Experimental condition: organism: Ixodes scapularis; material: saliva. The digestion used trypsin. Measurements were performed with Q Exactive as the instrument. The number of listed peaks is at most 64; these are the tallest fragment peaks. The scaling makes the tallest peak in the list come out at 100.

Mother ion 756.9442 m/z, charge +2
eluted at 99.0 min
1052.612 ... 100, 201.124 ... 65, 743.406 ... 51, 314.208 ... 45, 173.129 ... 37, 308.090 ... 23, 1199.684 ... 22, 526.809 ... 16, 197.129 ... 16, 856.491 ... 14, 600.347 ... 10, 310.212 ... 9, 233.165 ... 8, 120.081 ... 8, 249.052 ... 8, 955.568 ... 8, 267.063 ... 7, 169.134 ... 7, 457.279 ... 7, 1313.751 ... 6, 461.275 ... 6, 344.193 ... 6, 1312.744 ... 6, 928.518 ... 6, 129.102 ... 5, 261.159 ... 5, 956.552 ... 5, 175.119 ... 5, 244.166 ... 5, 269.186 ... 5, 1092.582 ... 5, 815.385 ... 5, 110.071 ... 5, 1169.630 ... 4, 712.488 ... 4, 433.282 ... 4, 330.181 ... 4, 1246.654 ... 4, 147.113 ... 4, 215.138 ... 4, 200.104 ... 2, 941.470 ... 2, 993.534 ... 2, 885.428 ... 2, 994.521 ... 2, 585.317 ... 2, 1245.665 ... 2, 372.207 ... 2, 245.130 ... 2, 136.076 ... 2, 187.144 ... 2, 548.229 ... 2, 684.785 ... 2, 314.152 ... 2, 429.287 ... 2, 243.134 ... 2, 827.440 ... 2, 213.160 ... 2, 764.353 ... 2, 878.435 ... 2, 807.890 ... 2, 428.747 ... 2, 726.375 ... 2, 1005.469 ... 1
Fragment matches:
y(1) 175.12
y(7) 743.41
y(7)(2+) 372.21
y(8) 856.49
y(8)(2+) 428.75
y(9) 955.57
y(10) 1052.61
y(10)(2+) 526.81
y(11) 1199.68
y(11)(2+) 600.35
b(2) 201.12
b(3) 314.21
b(4) 461.28
y(7)-NH3 726.38
a(2) 173.13
a(4) 433.28
int PV-CO 169.13
int PV 197.13
int VI 213.16
int IF-CO 233.17
int FP 245.13
int IF 261.16
int PVI 310.21
int VIFP 457.28
imm F 120.08
First choice: TVIFPVIPLATGER, probability 99%
Bonds covered: 7 of 13 | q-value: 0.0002 | Observed mass: 1511.874 Da | Residues whose order the peaks leave open: T1-V2, P8-E13